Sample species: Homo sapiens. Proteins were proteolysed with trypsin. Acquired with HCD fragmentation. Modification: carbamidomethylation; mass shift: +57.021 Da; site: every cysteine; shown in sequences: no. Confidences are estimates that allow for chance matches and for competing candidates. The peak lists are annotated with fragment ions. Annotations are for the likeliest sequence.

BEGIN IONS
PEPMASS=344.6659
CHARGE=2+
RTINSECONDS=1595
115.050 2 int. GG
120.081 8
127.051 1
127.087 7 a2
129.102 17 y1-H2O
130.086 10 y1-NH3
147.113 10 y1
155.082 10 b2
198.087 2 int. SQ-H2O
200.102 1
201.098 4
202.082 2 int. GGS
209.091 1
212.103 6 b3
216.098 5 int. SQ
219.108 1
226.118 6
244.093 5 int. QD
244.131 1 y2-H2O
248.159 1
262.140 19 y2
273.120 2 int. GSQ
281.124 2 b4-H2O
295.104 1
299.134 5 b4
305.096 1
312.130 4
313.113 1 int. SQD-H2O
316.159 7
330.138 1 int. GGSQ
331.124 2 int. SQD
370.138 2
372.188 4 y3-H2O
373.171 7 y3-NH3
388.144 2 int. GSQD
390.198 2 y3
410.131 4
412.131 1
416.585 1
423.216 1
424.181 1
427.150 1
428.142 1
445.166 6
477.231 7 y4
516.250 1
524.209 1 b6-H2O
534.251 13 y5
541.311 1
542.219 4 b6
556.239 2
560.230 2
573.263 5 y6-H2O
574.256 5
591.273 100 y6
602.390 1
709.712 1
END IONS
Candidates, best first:
1) PGGSQDK: confident
Mods: none | Calculated monoisotopic mass: 687.3188 Da | Explained intensity: 79% | Bonds covered: 6 of 6 | Source protein: Secretogranin-3 (SCG3, Q8WXD2) | Location: 23-29